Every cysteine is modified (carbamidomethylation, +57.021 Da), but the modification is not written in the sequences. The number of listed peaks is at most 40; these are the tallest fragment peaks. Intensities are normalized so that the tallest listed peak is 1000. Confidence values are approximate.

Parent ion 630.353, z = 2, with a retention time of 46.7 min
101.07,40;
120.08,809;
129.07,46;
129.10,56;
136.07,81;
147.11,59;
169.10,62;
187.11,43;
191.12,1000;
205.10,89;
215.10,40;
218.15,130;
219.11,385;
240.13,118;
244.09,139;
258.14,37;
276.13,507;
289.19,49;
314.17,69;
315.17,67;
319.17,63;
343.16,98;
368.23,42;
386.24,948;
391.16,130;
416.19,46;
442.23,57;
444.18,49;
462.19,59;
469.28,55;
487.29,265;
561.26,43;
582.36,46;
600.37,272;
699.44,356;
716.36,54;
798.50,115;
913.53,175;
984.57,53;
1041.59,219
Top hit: AFGADVVLTPAAK, firm, 99%
Modified residues: none; Formula: C58H94N14O17; Share of listed intensity explained: 93%; Bond coverage: 11 of 12; Neutral mass: 1258.691 Da; Residues whose order the peaks leave open: A1-F2
Assigned peaks: int GA-CO = 101.07, imm F = 120.08, int GA = 129.07, y_1-H2O = 129.10, y_1 = 147.11, int PA = 169.10, int DV-CO = 187.11, a_2 = 191.12, int FG = 205.10, int DV = 215.10, y_2 = 218.15, b_2 = 219.11, int PAA = 240.13, int GAD = 244.09, b_3 = 276.13, y_3 = 289.19, int DVV = 314.17, int GADV = 343.16, y_4-H2O = 368.23, y_4 = 386.24, int FGAD = 391.16, y_5-H2O = 469.28, y_5 = 487.29, b_6 = 561.26, y_6-H2O = 582.36, y_6 = 600.37, y_7 = 699.44, y_8 = 798.50, y_9 = 913.53, y_10 = 984.57, y_11 = 1041.59

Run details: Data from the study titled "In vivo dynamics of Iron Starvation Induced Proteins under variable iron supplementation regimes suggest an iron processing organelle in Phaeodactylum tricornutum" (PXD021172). Species sampled: Phaeodactylum tricornutum. Peptides were produced with trypsin as the protease. The spectra were recorded on Q Exactive Plus.